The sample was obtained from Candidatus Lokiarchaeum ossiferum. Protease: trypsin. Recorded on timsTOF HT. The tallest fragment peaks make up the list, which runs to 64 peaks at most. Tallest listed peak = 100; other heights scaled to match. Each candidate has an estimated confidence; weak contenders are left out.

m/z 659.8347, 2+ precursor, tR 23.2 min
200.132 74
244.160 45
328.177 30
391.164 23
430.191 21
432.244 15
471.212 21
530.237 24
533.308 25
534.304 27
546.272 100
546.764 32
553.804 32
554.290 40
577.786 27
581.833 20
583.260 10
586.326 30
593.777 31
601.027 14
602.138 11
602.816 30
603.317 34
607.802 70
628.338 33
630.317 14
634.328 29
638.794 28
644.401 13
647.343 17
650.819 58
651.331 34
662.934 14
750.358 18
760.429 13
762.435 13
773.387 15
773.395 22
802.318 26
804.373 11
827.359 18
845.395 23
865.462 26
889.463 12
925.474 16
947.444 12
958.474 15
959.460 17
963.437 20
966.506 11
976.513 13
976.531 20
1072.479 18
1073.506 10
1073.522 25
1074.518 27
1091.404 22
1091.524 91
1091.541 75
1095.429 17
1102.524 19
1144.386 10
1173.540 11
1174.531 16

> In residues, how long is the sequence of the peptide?
A total of 11 residues.

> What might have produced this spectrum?
NIDSELNRETK, 0.99

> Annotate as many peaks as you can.
546.272 (y9++) | 1091.541 (y9) | 650.819 (precursor-H2O++) | 603.317 (y10++ isotope) | 651.331 (precursor-NH3++) | 602.816 (y10++) | 577.786 (b10-H2O++) | 1074.518 (y9-NH3) | 533.308 (y4) | 1073.522 (y9-H2O) | 430.191 (b4) | 647.343 (y5) | 630.317 (y5-NH3) | 760.429 (y6) | 976.513 (y8) | 889.463 (y7)